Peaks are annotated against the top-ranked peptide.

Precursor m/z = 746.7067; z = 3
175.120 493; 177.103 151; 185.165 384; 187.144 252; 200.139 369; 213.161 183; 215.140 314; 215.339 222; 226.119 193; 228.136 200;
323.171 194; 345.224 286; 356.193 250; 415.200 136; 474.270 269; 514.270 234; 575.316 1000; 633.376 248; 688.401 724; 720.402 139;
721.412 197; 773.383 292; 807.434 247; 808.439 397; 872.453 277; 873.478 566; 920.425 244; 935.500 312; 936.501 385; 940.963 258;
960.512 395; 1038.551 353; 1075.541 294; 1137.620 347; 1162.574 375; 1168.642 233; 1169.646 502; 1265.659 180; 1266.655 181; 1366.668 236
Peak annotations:
| m/z | ion |
|---|---|
| 175.120 | y1 +R |
| 345.224 | y3 +AV |
| 474.270 | y4 +E |
| 575.316 | y5 +T |
| 688.401 | y6 +L |
| 873.478 | y8 +GQ |
| 960.512 | y9 +S |
| 1075.541 | y10 +D |
| 1162.574 | y11 +S |
| 1366.668 | y13 +GF |
| 215.140 | b2 +IT |
| 773.383 | b8 |
| 872.453 | b9 +V |
| 187.144 | a2 |
| 415.200 | int. PPGY |
| 514.270 | int. PPGYV |
Ranked matches:
#1 ITGSPPGYVGFSDSGQLTEAVR 0.99
Modifications: none
Formula: C98H152N26O34
Mass error: +0.8 ppm
Share of listed intensity explained: 49%
Backbone bonds with an ion: 12 of 21
Protein match: Heat shock protein 101 (PF3D7_1116800, Q8IIJ8)
Taxon: Plasmodium falciparum
Measured neutral mass: 2237.098 Da
Stretches of unproven order: I1-T2, G3-Y8, G10-F11, G15-Q16, A20-V21

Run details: The sample material stems from Plasmodium falciparum 3D7. The protease here was trypsin. Fragmentation was carried out by HCD, with Q Exactive HF-X as the instrument.